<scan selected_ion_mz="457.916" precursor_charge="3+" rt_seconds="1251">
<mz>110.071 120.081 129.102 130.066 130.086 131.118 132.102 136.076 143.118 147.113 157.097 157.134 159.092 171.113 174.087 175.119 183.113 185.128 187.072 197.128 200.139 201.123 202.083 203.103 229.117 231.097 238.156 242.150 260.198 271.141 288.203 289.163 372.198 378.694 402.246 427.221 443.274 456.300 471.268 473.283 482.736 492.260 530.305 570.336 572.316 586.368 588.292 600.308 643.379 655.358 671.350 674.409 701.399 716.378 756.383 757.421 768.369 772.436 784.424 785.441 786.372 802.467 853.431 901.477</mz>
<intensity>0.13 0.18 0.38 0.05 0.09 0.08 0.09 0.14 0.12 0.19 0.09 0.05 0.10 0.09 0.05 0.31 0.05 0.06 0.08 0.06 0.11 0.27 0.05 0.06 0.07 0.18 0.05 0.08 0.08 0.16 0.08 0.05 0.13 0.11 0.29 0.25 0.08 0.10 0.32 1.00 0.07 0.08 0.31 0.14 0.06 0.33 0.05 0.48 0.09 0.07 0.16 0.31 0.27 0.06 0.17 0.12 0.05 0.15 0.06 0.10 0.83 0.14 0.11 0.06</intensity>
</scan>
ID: RQSVEADIANLR - very high, 99%
Modifications: none; Share of listed intensity explained: 51%; Backbone bonds with an ion: 9 of 11; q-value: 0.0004; Termini: one end was not made by the enzyme; Stretches of unproven order: R1-S3
Assignments: 157.134 int IA-CO; 175.119 y1; 185.128 int IA; 187.072 int AD; 201.123 int VE-CO; 229.117 int VE; 288.203 y2; 372.198 b3; 402.246 y3; 443.274 a4; 471.268 b4; 473.283 y4; 492.260 y9-NH3++; 572.316 a5; 586.368 y5; 600.308 b5; 671.350 b6; 701.399 y6; 768.369 b7-H2O; 772.436 y7; 786.372 b7; 901.477 y8

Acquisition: The sample was sourced from Scophthalmus maximus. Sample conditions: material: liver lipid droplets; time: 48 hours post-injection; treatment: PBS injection (control). Proteins were subjected to digestion with trypsin. Mass spectrometer Q Exactive HF, fragmentation HCD.